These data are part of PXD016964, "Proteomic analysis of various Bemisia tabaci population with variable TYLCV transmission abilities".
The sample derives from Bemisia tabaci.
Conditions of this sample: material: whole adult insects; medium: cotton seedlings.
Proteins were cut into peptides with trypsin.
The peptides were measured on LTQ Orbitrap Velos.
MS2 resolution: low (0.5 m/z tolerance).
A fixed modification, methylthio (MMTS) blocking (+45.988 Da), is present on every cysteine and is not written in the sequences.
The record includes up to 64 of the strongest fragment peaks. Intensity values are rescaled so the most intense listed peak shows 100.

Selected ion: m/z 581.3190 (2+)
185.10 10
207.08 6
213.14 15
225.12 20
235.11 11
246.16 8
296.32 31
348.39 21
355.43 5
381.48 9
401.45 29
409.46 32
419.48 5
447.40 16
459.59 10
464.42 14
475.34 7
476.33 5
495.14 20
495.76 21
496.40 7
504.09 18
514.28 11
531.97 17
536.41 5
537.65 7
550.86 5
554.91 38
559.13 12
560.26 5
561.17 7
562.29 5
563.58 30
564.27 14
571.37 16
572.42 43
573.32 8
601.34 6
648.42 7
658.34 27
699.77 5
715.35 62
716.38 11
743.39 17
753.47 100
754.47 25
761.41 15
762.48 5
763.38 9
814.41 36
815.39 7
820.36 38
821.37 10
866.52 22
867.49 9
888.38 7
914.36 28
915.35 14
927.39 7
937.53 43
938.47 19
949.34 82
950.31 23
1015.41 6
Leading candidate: AYIVGGSIPER (99%)
Elemental formula: C52H84N14O16
Theoretical neutral mass: 1160.6190 Da
Mass error: +3.8 ppm
Matched intensity: 30%
Bonds covered: 7 of 10
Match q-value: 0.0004
Precursor neutral mass: 1160.623 Da
Ions assigned: a2 (207.08), b2 (235.11), b3 (348.39), b4 (447.40), y9^2 (464.42), y4-H2O (496.40), b5 (504.09), y4 (514.28), b6 (561.17), precursor-H2O^2 (572.42), y5 (601.34), b7 (648.42), y6 (658.34), y7 (715.35), y7+i (716.38), b8-H2O (743.39), b8 (761.41), b8+i (762.48), y8 (814.41), y8+i (815.39), y9 (927.39)